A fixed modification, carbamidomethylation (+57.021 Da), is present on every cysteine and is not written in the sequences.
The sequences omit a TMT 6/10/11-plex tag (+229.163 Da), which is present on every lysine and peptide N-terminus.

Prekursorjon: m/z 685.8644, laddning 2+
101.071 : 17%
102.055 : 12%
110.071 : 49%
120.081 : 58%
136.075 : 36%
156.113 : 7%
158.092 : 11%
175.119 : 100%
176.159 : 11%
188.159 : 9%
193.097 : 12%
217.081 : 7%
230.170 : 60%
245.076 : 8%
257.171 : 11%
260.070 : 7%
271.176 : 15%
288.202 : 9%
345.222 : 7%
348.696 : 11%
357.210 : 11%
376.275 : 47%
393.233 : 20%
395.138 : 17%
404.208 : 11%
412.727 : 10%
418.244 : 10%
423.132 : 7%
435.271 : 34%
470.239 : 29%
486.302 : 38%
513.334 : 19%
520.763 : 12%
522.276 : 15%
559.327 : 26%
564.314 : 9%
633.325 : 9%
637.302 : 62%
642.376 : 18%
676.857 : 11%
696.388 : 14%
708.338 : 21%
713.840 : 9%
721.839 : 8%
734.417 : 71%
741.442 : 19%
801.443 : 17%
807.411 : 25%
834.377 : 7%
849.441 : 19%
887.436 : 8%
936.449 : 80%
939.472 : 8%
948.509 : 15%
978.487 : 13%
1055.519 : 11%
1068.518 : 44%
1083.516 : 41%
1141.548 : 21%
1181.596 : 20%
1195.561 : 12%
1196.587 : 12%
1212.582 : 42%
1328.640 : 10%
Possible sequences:
1. YEDAVEFIR (secure, 99%)
Modified residues: only the fixed ones
Theoretical neutral mass: 1369.7081 Da
Mass error: +4.5 ppm
Matched intensity: 53%
Cleavages seen: 8 of 8
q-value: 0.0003
Protein match: Uncharacterized protein (NEMVEDRAFT_v1g227192, A7SGK4)
Residues: 110-118
Organism: Nematostella vectensis
Measured neutral mass: 1369.714 Da
Order taken from the database: none
Identified fragments: {"immonium E": 102.055, "immonium F": 120.081, "immonium Y": 136.075, "y1-NH3": 158.092, "y1": 175.119, "int(ED-CO)": 217.081, "whole tag": 230.170, "int(ED)": 245.076, "y2-NH3": 271.176, "y2": 288.202, "b1": 393.233, "y3-NH3": 418.244, "y3": 435.271, "b2": 522.276, "y4": 564.314, "b3": 637.302, "precursor-H2O^2": 676.857, "b4": 708.338, "y6": 734.417, "b5": 807.411, "y7": 849.441, "b6": 936.449, "y8": 978.487, "a7": 1055.519, "b7": 1083.516}

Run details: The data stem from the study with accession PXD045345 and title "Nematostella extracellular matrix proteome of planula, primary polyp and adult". The sample analysed here came from Nematostella vectensis. Recorded for this sample: material: decellularized mesoglea (extracellular matrix). Digestion: trypsin. Run on Q Exactive.